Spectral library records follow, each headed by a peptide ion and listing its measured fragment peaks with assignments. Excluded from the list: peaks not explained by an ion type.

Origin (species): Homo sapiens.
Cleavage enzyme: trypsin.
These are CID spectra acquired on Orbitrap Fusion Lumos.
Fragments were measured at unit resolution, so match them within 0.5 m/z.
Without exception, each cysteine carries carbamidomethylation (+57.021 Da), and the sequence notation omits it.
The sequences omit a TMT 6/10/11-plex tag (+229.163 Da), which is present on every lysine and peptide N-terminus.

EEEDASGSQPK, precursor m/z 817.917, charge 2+
376.3 102 y1
473.3 859 y2
617.4 296 b3
732.3 946 b4
745.4 176 y5
803.2 130 b5
809.0 999 parent-H2O++
832.4 116 y6
890.4 152 b6
903.6 831 y7
1018.6 428 y8
1034.4 143 b8
1144.4 267 b9-H2O
1162.5 603 b9
1163.4 82 b9 iso1
1276.7 94 y10
Match confidence: secure

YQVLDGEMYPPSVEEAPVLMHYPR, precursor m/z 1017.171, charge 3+
572.3 36 y4
703.4 39 y5
733.5 28 b4
816.4 35 y6
848.5 98 b5
849.5 58 b5 iso1
861.8 999 y15++
1012.6 33 y8
1034.6 95 b7
1035.6 68 b7 iso1
1083.6 43 y9
1165.6 136 b8
1166.6 120 b8 iso1
1212.6 40 y10
1213.6 35 y10 iso1
1328.7 447 b9
1341.7 51 y11
1624.8 34 y14
1721.8 38 y15
Match confidence: secure